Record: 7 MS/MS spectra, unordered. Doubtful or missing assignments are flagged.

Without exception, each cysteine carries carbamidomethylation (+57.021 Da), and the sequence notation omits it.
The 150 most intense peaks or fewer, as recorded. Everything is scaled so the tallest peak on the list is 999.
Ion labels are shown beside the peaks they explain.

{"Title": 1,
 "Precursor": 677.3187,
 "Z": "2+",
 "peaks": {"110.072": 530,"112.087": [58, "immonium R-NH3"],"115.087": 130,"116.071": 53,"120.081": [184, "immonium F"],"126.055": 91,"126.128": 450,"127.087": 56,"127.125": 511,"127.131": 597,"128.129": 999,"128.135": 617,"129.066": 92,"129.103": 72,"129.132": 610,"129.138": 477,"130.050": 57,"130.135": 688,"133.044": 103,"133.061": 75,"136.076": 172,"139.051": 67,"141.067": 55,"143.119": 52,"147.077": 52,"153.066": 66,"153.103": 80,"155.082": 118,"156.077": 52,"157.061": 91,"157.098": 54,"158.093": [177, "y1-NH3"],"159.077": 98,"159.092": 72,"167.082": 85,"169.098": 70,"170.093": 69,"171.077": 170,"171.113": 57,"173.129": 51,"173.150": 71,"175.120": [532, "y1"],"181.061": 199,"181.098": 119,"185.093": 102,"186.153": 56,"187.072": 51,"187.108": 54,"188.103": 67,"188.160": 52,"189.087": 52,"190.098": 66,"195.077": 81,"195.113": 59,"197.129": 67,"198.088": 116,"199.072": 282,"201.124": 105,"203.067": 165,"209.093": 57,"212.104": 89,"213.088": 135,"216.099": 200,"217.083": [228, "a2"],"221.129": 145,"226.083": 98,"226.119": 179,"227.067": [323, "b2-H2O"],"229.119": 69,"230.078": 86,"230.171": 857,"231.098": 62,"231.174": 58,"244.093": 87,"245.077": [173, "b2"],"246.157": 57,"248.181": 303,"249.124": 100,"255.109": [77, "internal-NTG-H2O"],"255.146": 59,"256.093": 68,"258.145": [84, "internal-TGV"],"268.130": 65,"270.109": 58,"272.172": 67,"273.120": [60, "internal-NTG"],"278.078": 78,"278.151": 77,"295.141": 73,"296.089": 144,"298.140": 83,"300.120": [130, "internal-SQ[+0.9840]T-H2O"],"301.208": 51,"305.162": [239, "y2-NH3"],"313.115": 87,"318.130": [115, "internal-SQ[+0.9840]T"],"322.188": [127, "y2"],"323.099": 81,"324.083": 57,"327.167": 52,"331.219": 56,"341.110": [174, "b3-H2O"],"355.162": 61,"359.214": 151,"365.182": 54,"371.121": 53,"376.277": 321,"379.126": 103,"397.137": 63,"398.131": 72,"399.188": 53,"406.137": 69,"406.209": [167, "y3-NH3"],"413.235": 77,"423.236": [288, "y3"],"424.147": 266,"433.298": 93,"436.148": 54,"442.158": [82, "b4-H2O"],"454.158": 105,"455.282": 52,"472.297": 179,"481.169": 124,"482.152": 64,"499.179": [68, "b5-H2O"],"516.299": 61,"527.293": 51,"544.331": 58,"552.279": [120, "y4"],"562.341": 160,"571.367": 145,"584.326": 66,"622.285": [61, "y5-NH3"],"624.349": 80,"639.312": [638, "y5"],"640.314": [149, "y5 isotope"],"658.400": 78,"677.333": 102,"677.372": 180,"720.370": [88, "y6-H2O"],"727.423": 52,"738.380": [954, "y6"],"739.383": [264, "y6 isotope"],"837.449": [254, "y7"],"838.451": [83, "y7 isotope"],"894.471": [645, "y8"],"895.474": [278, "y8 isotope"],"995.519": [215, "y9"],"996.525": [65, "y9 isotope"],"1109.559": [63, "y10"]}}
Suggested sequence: EN[+0.9840]NTGVVSQ[+0.9840]TFR
ID confidence: 0.65
Next best: ENN[+0.9840]TGVVSQ[+0.9840]TFR, 0.35

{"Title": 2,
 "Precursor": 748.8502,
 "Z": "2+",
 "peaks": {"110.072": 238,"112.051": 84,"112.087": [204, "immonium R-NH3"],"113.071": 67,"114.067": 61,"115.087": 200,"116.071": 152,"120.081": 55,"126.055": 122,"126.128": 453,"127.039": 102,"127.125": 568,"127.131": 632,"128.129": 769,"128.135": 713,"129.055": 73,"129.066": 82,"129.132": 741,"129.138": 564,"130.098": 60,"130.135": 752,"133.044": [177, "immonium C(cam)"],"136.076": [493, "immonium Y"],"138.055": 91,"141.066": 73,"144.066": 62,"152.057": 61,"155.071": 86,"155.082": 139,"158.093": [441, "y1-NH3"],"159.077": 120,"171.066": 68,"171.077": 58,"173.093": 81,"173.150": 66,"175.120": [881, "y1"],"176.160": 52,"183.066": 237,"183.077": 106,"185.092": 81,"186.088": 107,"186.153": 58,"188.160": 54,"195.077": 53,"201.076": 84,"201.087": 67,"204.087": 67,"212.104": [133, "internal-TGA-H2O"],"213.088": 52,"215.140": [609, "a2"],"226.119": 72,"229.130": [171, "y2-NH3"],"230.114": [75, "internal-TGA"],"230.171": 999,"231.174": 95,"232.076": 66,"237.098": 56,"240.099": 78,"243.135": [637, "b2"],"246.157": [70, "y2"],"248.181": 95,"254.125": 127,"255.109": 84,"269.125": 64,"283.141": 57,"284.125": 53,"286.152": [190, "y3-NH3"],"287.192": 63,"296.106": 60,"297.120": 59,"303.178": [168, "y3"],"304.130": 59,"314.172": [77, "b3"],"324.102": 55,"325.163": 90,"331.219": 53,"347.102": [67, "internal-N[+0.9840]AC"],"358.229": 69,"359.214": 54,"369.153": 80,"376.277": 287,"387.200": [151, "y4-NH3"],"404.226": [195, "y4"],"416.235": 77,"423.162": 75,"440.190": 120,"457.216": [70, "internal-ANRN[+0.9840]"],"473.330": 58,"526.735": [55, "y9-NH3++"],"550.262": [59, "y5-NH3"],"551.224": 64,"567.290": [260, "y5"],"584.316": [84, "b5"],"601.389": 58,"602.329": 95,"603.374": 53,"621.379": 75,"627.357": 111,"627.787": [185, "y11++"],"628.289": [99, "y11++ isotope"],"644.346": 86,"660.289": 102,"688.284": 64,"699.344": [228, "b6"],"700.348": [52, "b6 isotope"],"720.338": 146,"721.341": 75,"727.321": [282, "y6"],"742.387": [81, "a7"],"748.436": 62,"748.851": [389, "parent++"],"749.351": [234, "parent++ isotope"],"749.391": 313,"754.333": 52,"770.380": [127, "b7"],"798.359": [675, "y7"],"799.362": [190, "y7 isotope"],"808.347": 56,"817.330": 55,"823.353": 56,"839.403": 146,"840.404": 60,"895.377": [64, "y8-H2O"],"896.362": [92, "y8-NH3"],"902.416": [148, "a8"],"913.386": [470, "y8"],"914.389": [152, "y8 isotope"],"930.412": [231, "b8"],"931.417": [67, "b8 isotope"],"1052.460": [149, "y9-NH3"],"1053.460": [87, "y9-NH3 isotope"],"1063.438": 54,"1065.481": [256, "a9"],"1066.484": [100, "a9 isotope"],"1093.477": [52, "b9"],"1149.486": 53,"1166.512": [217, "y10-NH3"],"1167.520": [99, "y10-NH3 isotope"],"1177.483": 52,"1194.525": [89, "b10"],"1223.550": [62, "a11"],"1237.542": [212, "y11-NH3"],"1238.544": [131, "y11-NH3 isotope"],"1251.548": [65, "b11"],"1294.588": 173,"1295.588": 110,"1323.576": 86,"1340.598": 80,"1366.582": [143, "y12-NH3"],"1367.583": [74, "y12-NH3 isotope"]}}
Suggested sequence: IEANRN[+0.9840]ACYTGAR
ID confidence: 0.99

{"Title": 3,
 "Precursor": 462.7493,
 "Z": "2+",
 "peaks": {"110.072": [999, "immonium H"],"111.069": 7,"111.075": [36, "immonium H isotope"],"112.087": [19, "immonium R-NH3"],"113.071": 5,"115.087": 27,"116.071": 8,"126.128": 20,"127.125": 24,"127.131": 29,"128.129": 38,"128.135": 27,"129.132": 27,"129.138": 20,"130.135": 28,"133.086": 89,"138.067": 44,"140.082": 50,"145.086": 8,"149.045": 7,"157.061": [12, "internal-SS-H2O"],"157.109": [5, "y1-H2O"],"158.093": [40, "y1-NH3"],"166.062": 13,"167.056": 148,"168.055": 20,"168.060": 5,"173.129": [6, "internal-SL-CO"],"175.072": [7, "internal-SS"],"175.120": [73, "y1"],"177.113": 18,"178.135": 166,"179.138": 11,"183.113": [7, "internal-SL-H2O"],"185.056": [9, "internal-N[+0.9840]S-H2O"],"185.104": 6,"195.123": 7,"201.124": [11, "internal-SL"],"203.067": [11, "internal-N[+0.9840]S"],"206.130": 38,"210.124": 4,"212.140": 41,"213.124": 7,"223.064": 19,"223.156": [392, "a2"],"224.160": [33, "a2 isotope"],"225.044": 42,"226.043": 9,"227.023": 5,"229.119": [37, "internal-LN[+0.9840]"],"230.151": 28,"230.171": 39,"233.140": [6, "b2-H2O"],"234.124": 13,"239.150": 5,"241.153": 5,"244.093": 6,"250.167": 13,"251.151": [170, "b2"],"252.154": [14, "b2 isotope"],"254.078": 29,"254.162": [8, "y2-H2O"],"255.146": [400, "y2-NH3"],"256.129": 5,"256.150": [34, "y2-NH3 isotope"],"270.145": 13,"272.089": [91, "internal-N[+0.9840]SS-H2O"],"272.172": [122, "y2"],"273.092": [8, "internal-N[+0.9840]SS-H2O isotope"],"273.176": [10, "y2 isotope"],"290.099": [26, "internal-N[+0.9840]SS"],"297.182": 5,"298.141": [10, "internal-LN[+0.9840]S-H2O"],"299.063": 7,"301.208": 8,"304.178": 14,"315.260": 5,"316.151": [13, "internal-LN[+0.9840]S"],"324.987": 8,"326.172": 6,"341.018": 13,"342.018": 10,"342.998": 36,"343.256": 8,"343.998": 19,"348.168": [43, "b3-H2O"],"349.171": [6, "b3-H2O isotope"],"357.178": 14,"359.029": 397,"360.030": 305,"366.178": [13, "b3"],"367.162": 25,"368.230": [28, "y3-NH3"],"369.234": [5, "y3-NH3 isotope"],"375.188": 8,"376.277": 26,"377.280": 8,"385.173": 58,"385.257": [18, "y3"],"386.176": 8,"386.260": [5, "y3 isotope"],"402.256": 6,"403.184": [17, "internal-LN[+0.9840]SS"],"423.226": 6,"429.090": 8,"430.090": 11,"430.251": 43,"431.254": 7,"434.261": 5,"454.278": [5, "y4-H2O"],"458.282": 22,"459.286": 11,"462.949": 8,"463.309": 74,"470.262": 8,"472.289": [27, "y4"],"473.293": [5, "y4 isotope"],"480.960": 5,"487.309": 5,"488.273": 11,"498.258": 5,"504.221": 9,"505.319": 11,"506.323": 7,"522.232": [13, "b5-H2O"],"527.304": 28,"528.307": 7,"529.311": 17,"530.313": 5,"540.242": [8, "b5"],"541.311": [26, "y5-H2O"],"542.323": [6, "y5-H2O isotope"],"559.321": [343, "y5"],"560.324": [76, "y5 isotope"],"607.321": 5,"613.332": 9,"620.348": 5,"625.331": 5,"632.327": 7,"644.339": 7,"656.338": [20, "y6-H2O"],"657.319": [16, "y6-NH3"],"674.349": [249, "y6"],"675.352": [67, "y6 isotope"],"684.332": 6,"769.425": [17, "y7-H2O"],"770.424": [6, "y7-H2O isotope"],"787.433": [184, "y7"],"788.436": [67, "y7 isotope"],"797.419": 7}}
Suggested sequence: HLN[+0.9840]SSLPR
ID confidence: 0.99

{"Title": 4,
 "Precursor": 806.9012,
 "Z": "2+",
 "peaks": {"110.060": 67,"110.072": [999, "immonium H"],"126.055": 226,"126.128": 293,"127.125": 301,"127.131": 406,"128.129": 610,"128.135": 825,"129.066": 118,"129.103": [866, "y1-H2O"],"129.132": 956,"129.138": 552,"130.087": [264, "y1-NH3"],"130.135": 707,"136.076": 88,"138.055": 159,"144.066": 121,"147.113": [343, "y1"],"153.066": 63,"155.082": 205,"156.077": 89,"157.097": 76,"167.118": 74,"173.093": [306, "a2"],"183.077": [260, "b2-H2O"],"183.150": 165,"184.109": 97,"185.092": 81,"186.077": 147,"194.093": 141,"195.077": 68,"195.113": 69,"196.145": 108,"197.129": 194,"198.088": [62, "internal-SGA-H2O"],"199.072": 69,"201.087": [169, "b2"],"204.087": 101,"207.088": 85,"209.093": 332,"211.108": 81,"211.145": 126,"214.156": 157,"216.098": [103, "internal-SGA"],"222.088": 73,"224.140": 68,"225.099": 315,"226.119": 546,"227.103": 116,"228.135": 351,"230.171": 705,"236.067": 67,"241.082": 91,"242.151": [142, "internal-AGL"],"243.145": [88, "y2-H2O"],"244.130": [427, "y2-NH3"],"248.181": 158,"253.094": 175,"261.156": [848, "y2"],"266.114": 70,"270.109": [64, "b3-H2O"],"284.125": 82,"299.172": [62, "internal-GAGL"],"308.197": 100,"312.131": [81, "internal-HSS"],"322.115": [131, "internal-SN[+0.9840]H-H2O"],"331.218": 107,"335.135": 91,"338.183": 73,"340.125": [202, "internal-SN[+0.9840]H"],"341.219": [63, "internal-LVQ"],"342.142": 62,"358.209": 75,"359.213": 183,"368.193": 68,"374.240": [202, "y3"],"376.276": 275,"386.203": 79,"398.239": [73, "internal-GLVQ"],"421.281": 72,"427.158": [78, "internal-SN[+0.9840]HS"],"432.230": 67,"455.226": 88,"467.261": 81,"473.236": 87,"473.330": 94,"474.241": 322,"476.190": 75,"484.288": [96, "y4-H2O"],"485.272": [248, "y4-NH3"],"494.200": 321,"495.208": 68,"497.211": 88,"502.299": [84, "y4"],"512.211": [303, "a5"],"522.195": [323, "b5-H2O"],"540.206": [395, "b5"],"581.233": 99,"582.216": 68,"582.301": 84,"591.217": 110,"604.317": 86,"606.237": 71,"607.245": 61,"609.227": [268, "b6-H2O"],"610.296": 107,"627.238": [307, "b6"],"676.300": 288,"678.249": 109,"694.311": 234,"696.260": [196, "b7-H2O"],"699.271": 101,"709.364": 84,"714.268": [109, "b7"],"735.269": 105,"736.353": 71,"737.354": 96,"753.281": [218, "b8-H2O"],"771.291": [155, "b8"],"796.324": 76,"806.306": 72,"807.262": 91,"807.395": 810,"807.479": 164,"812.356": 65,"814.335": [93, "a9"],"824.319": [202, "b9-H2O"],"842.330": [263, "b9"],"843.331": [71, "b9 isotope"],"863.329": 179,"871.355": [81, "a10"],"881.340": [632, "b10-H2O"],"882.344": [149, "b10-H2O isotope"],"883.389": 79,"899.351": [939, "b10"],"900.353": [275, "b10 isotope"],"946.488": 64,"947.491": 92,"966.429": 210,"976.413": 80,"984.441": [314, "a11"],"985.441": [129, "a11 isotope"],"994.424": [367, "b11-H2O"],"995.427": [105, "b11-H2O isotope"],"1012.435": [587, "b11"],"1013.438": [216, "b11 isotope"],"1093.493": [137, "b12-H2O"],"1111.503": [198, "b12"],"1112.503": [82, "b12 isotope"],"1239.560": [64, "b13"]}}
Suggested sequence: EASN[+0.9840]HSSGAGLVQINK
ID confidence: 0.99

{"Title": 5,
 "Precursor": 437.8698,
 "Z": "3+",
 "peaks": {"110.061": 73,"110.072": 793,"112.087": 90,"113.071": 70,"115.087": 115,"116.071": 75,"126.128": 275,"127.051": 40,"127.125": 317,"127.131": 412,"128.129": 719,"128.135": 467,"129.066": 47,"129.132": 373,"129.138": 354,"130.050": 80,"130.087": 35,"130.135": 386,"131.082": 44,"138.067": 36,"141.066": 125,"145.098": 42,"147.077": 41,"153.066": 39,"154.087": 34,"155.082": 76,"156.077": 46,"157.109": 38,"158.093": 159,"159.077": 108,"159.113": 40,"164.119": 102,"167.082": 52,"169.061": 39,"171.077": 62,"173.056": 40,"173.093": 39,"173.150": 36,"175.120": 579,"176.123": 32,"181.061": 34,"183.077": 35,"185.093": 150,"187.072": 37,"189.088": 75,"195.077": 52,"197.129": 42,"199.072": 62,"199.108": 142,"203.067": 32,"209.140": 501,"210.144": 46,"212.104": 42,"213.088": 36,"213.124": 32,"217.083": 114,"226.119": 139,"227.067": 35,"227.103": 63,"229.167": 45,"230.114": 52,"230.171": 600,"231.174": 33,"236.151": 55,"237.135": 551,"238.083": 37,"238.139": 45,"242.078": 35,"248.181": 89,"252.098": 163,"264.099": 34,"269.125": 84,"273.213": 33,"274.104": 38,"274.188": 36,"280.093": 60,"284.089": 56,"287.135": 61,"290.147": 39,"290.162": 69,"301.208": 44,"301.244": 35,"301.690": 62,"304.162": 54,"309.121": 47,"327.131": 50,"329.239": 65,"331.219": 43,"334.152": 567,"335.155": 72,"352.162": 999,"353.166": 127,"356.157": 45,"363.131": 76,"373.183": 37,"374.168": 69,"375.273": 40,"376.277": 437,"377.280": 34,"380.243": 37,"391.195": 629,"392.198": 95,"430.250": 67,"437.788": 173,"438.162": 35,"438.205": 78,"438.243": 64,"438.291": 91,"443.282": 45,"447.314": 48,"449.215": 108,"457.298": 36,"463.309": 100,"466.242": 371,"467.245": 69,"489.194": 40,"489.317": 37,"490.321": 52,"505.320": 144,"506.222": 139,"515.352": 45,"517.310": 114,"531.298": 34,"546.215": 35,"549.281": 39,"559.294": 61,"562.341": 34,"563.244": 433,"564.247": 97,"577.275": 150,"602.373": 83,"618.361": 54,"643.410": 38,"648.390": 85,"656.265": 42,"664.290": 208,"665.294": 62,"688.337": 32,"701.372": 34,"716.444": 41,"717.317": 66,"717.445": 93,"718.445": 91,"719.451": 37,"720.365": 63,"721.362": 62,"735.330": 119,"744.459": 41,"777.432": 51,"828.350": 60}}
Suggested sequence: no reliable match

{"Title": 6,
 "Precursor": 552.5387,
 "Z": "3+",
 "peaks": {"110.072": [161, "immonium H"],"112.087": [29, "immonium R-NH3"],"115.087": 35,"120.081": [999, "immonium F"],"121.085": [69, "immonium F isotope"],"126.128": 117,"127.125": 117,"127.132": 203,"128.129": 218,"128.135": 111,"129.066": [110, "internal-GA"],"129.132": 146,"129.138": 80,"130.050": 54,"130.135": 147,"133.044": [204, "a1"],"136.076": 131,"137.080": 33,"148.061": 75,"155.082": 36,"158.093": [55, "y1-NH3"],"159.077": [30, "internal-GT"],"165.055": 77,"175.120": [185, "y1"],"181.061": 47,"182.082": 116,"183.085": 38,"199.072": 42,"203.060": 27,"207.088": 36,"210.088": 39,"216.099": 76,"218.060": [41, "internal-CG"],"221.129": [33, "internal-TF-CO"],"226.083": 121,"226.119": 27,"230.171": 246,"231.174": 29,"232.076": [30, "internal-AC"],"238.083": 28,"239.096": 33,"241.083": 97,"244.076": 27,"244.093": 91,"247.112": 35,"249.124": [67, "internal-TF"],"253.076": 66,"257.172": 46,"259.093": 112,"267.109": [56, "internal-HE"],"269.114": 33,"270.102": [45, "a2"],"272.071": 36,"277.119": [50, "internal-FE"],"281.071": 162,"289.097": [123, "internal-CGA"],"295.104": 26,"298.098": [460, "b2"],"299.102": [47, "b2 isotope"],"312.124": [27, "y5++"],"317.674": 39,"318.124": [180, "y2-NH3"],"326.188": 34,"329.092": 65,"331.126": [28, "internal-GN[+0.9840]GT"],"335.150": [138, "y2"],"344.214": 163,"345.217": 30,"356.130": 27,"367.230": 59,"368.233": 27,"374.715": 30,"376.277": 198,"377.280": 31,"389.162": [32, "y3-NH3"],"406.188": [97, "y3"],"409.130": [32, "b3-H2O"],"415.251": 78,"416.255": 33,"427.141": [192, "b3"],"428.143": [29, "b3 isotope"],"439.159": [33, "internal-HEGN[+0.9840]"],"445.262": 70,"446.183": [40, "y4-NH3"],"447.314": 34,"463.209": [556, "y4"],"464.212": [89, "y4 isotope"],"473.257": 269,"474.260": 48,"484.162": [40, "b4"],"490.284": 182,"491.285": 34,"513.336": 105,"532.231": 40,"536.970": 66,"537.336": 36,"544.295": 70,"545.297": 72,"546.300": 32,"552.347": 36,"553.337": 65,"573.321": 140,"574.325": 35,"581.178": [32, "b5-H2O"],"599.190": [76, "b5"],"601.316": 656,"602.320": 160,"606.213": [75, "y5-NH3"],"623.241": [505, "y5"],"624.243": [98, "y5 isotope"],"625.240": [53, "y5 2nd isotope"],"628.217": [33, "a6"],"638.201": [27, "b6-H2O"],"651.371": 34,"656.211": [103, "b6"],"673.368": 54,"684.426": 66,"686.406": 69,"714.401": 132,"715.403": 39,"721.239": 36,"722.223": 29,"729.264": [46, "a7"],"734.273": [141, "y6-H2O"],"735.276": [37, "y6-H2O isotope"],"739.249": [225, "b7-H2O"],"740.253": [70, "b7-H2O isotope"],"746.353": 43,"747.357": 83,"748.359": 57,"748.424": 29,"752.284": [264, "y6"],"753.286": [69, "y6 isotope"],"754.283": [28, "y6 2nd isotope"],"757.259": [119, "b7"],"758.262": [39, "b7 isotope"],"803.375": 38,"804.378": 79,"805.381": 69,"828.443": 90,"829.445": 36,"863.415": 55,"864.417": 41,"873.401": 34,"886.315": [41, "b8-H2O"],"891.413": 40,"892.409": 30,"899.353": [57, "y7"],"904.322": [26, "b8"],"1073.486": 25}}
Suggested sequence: CHEGN[+0.9840]GTFECGACR
ID confidence: 0.99

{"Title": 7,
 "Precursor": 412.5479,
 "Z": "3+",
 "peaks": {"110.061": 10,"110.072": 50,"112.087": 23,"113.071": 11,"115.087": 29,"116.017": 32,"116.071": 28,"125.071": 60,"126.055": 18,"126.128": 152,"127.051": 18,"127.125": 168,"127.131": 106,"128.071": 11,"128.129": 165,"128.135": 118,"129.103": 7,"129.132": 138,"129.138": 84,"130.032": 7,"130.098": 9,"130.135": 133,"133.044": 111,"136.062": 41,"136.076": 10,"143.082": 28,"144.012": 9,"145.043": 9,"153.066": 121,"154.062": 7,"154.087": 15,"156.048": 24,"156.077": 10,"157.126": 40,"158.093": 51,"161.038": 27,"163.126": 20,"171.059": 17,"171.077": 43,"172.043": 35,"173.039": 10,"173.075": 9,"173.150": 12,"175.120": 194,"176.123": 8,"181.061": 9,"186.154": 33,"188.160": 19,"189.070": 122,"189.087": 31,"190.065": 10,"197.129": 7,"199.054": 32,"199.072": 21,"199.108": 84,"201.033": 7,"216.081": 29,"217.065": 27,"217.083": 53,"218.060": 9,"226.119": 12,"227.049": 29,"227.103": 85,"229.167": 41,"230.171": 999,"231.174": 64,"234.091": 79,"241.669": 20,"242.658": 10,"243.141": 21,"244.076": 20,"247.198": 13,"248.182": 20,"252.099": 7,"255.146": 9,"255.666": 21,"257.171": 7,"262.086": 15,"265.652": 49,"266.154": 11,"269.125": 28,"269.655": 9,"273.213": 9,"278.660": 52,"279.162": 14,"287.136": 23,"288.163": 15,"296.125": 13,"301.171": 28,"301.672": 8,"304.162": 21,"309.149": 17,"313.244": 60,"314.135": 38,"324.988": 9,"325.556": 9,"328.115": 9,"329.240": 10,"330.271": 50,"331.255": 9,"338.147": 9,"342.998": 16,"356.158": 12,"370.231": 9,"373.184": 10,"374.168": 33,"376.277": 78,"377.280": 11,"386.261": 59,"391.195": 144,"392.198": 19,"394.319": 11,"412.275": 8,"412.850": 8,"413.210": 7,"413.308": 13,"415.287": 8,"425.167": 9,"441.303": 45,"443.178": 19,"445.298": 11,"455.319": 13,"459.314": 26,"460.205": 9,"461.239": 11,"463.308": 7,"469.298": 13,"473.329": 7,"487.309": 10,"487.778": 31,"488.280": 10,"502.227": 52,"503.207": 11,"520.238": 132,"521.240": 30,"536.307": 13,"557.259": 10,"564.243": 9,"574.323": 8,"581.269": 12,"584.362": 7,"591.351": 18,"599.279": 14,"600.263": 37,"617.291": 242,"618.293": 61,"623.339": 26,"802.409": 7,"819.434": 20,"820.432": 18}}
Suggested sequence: no reliable match

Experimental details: Organism of origin: Mus musculus.